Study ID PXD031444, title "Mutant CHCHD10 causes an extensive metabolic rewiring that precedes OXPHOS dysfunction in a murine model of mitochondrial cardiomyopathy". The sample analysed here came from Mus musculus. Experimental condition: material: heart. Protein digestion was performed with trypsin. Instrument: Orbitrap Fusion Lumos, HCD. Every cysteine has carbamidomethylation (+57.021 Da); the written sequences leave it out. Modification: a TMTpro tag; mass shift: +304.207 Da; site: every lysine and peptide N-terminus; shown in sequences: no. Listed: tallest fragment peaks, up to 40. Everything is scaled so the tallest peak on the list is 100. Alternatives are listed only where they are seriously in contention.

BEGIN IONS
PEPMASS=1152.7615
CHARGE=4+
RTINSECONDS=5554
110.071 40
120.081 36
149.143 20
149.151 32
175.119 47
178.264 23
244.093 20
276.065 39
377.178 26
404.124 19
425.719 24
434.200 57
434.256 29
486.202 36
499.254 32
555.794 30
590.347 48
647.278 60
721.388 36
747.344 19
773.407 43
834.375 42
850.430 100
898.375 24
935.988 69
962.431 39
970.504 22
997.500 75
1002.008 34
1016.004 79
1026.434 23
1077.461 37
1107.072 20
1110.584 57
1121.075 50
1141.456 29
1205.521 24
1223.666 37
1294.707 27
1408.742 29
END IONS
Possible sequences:
  EGVMEFLLANHPLDCPICDQGGECDLQDQSM[Oxidation]M[Oxidation]FGSDR (prob. 90%)
Molecular formula: C184[13C]7H296N50[15N]2O68S6; Theoretical neutral mass: 4606.9802 Da; Mass error: +8.0 ppm; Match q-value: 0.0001; Source protein: NADH-ubiquinone oxidoreductase 75 kDa subunit, mitochondrial (Ndufs1, Q91VD9); Residues: 114-150; Species: Mus musculus; Measured neutral mass: 4607.017 Da; Order not fixed by the main ion series: G2-V3, P12-D14, P16-I17, C18-F33, S35-D36
Fragment ions: b5+ (850.430) | b15++ (1016.004) | b6+ (997.500) | b14++ (935.988) | y4+ (434.200) | b7+ (1110.584) | b17++ (1121.075) | b3+ (590.347) | y1+ (175.119) | b11++ (773.407) | H immonium (110.071) | internal DC (276.065) | b8+ (1223.666) | internal PLDC (486.202) | b4+ (721.388) | F immonium (120.081) | b1+ (434.256) | b10+ (1408.742) | y10-CH4SO+ (1141.456) | b9+ (1294.707) | y3+ (377.178) | y8-CH4SO+ (898.375) | y9-CH4SO+ (1026.434) | internal DQ (244.093) | internal CDQ (404.124)